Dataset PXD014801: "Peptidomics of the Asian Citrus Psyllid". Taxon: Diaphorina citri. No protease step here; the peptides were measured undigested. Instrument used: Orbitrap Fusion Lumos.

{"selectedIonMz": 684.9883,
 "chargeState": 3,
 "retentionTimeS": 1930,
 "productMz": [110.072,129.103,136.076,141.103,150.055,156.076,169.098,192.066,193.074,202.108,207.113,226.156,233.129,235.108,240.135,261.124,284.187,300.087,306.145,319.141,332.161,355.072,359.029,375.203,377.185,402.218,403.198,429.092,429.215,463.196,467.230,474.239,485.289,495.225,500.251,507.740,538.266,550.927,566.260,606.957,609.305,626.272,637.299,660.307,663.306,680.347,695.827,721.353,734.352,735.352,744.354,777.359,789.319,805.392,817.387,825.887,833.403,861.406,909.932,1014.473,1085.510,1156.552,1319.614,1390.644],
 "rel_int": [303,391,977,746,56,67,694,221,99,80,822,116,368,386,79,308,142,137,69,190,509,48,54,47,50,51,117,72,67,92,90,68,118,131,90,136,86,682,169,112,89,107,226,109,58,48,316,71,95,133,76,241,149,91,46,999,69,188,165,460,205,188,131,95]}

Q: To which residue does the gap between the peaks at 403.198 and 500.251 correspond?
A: Between the peaks lies a gap of 97.053, matching proline (P), for which the residue mass is 97.053.

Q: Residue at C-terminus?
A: That is tyrosine (Y).

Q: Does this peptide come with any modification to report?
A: No, there is none to report.

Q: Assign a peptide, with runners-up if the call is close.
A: {"YAPAPYAYAAPKYYGSHY": "secure, 99%"}

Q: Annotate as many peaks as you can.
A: y2 at 319.141; y4 at 463.196; y6 at 789.319; y8 at 1014.473; y8 2+ at 507.740; y9 at 1085.510; y10 at 1156.552; y11 at 1319.614; y11 2+ at 660.307; y12 at 1390.644; y12 2+ at 695.827; y13 2+ at 777.359; y14 2+ at 825.887; y15 2+ at 861.406; y16 2+ at 909.932; y16 3+ at 606.957; b2 at 235.108; b3 at 332.161; b4 at 403.198; b5 at 500.251; b7 at 734.352; a2 at 207.113; a4 at 375.203; int(AP-CO) at 141.103; int(AP) at 169.098; int(PK) at 226.156; int(PY-CO) at 233.129; int(APA) at 240.135; int(PY) at 261.124; int(AYA) at 306.145; int(AYAA) at 377.185; int(PAPY) at 429.215; int(PYAY) at 495.225; int(PYAYA) at 566.260; int(PKYYG) at 609.305; int(PYAYAA) at 637.299; Imm-H at 110.072; Imm-Y at 136.076